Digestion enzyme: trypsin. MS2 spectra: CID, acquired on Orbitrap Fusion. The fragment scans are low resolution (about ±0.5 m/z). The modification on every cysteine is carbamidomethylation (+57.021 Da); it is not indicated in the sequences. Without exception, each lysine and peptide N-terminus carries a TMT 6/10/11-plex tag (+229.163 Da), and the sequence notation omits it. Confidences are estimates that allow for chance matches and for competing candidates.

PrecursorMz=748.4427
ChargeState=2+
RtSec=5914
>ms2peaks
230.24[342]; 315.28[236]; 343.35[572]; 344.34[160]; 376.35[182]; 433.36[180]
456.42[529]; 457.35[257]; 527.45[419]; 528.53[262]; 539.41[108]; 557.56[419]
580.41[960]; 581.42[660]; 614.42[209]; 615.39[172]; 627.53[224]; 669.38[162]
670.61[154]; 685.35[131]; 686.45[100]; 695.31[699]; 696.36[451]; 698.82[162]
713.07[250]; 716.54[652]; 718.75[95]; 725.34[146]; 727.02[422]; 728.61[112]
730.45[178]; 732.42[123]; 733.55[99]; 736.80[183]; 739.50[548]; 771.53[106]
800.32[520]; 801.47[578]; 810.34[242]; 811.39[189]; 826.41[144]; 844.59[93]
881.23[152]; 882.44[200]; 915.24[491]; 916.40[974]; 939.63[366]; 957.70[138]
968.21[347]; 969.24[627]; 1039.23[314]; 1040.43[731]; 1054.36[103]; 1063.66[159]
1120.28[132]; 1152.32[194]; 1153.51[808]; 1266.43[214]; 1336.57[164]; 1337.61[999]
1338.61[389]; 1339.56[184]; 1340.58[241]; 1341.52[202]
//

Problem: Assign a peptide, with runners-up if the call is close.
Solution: LVDLTGEYK
Match probability: 0.99

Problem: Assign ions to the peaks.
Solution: 1153.51 is y8, 343.35 is b1, 739.50 is precursor-18^2+, 557.56 is b3, 939.63 is y6, 315.28 is a1, 376.35 is y1, 725.34 is y4, 826.41 is y5, 957.70 is b7, 539.41 is y2 or b3-18, 771.53 is b5